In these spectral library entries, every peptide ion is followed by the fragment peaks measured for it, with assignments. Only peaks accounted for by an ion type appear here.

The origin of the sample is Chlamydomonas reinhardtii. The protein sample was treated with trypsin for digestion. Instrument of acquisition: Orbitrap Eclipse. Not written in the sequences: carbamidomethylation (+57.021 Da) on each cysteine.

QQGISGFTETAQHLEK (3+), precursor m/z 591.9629
* (231.097 4) [internal TE]
* (239.114 5) [b2-H2O]
* (240.098 17) [b2-NH3]
* (249.123 3) [internal FT]
* (257.124 8) [b2]
* (258.144 7) [y2-H2O]
* (276.156 7) [y2]
* (297.119 15) [b3-NH3]
* (389.239 6) [y3]
* (393.177 5) [internal SGFT]
* (409.219 4) [b4-H2O]
* (410.204 10) [b4-NH3]
* (413.725 8) [y7++]
* (438.208 3) [internal TAQH]
* (478.243 4) [y8++]
* (497.236 4) [b5-NH3]
* (526.299 14) [y4]
* (528.769 6) [y9++]
* (553.273 9) [b6-H2O]
* (585.960 100) [precursor-H2O+++]
* (602.304 6) [y10++]
* (630.814 20) [y11++]
* (637.330 5) [y5-NH3]
* (654.358 11) [y5]
* (665.326 5) [y12-H2O++]
* (674.330 72) [y12++]
* (700.342 12) [b7-H2O]
* (725.394 17) [y6]
* (730.872 4) [y13++]
* (759.388 24) [y14++]
* (759.884 27) [y14++ isotope]
* (801.390 8) [b8-H2O]
* (805.384 4) [b15-H2O++]
* (805.884 4) [b15-H2O++ isotope]
* (808.432 6) [y7-H2O]
* (826.441 33) [y7]
* (930.432 5) [b9-H2O]
* (955.483 20) [y8]
* (1056.531 14) [y9]
* (1347.651 4) [y12]
Match probability: 99%

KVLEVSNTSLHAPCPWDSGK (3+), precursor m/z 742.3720
* (204.134 9) [y2]
* (209.103 15) [internal HA]
* (228.170 14) [b2]
* (291.167 42) [y3]
* (342.201 9) [internal VLE]
* (569.368 11) [b5]
* (604.836 46) [b11++]
* (640.353 28) [b12++]
* (689.326 35) [y6]
* (736.371 12) [precursor-H2O+++]
* (828.876 21) [y15++]
* (849.356 14) [y7]
* (878.408 20) [y16++]
* (942.931 10) [y17++]
* (946.408 100) [y8]
* (999.472 80) [y18++]
* (1017.445 29) [y9]
* (1049.014 11) [y19++]
* (1071.604 23) [b10]
Match probability: 99%

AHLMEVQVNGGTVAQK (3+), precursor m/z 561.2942
* (209.104 29) [b2]
* (322.187 23) [b3]
* (346.208 42) [y3]
* (454.735 24) [b8++]
* (582.270 81) [b5]
* (660.368 76) [y7]
* (681.339 64) [b6]
* (774.409 100) [y8]
* (809.397 74) [b7]
Match probability: 99%